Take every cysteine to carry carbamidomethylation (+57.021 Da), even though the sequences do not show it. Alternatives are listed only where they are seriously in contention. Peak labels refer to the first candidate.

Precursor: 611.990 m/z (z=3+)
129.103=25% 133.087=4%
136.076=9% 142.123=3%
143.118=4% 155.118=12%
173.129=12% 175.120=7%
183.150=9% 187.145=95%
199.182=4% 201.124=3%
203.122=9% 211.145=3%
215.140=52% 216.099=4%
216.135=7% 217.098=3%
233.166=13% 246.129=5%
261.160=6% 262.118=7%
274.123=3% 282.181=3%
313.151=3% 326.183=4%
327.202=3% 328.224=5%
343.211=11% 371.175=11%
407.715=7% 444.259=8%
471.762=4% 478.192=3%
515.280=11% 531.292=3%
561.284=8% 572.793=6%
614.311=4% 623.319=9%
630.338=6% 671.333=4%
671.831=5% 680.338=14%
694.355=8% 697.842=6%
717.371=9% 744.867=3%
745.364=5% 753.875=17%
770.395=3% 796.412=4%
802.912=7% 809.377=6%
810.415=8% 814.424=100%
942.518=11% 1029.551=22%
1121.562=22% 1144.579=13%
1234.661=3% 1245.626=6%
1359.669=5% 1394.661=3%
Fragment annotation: y1 (175.120), y3 (343.211), y4 (444.259), y5 (630.338), y6 (717.371), y7 (814.424), y7(2+) (407.715), y8 (942.518), y8(2+) (471.762), y9 (1029.551), y9(2+) (515.280), y10 (1144.579), y10(2+) (572.793), y11 (1245.626), y11(2+) (623.319), y12 (1359.669), y12(2+) (680.338), y13(2+) (753.875), y14(2+) (810.415), b2 (215.140), b3 (328.224), y3-NH3 (326.183), y7-H2O (796.412), y11-H2O(2+) (614.311), y12-H2O(2+) (671.333), y12-NH3(2+) (671.831), y13-H2O(2+) (744.867), y13-NH3(2+) (745.364), a2 (187.145), int. NT (216.099), int. SK (216.135), int. IF-CO (233.166), int. IF (261.160), int. FN (262.118), int. PSW (371.175), int. FNTN(deam) (478.192)
Possible identities:
* TLIFNTN(deam)SKPSWTPAR - confident, 99%
Monoisotopic mass: 1832.9421 Da | Intensity explained: 73% | Backbone bonds with an ion: 13 of 15 | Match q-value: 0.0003 | Source protein: Ig-like domain-containing protein (A0A452R730) | Protein positions: 48-63 | Observed mass: 1832.948 Da

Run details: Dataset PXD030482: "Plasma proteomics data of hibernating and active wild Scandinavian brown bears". Species of origin: Ursus arctos arctos. The sample: material: blood plasma (EDTA); extract: 50K MWCO filter permeate. Proteolytic enzyme: trypsin. Instrument: Q Exactive HF (fragmentation by HCD).